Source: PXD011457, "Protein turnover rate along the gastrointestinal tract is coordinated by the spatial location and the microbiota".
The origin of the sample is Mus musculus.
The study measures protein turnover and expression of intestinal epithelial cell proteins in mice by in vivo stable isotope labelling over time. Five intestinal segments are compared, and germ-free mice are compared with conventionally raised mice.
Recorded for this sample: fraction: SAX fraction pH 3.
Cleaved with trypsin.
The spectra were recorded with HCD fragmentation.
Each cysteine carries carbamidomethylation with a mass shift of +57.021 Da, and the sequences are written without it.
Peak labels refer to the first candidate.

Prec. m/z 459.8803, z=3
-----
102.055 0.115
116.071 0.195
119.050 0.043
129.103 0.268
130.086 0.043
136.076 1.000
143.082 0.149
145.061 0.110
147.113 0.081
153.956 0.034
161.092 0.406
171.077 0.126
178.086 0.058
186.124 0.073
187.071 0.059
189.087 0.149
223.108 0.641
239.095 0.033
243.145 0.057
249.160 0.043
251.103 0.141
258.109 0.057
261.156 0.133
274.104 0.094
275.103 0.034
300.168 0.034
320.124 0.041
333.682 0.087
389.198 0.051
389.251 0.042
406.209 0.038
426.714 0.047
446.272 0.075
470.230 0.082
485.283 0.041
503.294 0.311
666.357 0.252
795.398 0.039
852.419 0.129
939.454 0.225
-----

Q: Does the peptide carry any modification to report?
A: No modification to report.

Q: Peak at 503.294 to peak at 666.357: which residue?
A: Between the peaks lies a gap of 163.063, matching tyrosine (Y), for which the residue mass is 163.063.

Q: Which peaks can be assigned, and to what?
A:
- 147.11: y1
- 261.16: y3
- 389.25: y4
- 446.27: y5
- 503.29: y6
- 666.36: y7
- 333.68: y7++
- 795.40: y8
- 852.42: y9
- 426.71: y9++
- 939.45: y10
- 470.23: y10++
- 189.09: b2
- 129.10: y1-H2O
- 130.09: y1-NH3
- 186.12: y2-H2O
- 243.15: y3-H2O
- 389.20: y8-H2O++
- 171.08: b2-H2O
- 258.11: b3-H2O
- 161.09: a2
- 145.06: internal SG
- 187.07: internal GE
- 223.11: internal SY-CO
- 251.10: internal SY
- 274.10: internal SGE
- 300.17: internal GGKG
- 406.21: internal YGGK
- 102.06: imm. E
- 136.08: imm. Y

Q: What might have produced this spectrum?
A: TSSYSGEYGGKGGK
Match confidence: 99%

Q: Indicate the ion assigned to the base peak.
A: The ion imm. Y gives the peak at m/z 136.076; it corresponds to the immonium ion of tyrosine.

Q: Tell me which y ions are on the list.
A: y1, y3, y4, y5, y6, y7, y8, y9 and y10.

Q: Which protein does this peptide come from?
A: Zymogen granule membrane protein 16 (Zg16, Q8K0C5), residues 23 to 36.

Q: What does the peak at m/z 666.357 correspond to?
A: That peak, m/z 666.357, is y7: the last 7 residues (YGGKGGK), charge 1+.